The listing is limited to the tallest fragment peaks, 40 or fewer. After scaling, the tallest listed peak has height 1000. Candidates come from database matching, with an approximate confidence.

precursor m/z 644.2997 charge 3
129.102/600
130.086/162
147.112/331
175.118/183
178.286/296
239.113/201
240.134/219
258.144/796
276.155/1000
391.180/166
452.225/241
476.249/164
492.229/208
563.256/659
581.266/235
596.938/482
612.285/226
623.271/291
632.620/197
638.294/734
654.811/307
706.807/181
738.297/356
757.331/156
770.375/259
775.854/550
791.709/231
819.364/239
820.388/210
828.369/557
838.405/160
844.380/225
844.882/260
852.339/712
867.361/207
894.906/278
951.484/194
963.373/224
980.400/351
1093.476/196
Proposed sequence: AATHAEKELQNDMTDEK (prob. 99%)
Mods: none; Chemical formula: C78H127N23O32S; Share of listed intensity explained: 84%; Bonds covered: 14 of 16; Species: Homo sapiens; Residues whose order the peaks leave open: K7-E8
Peak labels: 129.10 -> y1-H2O, 130.09 -> y1-NH3, 147.11 -> y1, 239.11 -> int. TH, 258.14 -> y2-H2O, 276.16 -> y2, 391.18 -> y3, 452.23 -> b5, 476.25 -> b9^2+, 492.23 -> y4, 563.26 -> b6-H2O, 581.27 -> b6, 596.94 -> y15^3+, 623.27 -> y5, 638.29 -> precursor-H2O^3+, 654.81 -> b12^2+, 738.30 -> y6, 775.85 -> y13^2+, 819.36 -> b15-H2O^2+, 820.39 -> b8-H2O, 828.37 -> b15^2+, 838.41 -> b8, 844.38 -> y14^2+, 844.88 -> y14^2+ M+1, 852.34 -> y7, 894.91 -> y15^2+, 951.48 -> b9, 963.37 -> y8-NH3, 980.40 -> y8, 1093.48 -> y9

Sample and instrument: This one is from Homo sapiens. Sample conditions: strain: U2OS; material: cells; genotype: overexpression of TMEM55B-GFP; extract: GFP immunoprecipitation, gel bands. Proteolysis: trypsin. Setup: Orbitrap Fusion Lumos, HCD.